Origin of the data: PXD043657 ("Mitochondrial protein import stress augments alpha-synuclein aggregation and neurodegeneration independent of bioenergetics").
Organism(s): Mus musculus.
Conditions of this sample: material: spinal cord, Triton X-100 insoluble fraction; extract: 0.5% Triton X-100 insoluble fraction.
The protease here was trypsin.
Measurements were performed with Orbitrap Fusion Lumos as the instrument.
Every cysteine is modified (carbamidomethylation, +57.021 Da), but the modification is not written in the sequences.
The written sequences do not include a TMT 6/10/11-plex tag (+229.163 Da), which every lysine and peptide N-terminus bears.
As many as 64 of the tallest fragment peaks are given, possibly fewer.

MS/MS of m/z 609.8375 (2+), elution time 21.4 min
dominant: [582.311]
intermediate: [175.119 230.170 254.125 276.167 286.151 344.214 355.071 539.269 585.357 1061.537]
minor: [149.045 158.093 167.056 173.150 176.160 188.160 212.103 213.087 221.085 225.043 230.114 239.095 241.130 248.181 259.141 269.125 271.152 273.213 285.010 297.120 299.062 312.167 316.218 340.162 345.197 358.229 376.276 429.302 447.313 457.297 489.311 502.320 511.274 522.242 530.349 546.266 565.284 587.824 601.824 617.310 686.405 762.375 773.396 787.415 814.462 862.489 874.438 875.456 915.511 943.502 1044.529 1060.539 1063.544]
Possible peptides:
1. NLQTQETR | 99%
Molecular formula: C47[13C]4H88N15[15N]O18 | Monoisotopic mass: 1217.6567 Da | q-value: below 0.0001 | Protein: Receptor-type tyrosine-protein phosphatase-like N (Ptprn, Q60673) | Protein positions: 858-865 | Taxon: Mus musculus | Observed mass: 1217.660 Da | Order not fixed by the main ion series: none
Peak labels:
175.119	y1
276.167	y2
762.375	y6
875.456	y7
344.214	b1
457.297	b2
585.357	b3
686.405	b4
814.462	b5
943.502	b6
158.093	y1-NH3
259.141	y2-NH3
316.218	a1
429.302	a2
915.511	a6
230.170	intact tag
Another precursor seems to contribute: DTGNIGQER/2 at m/z 609.82, with b4 617.310, y7 773.396, b6 787.415, y8 874.438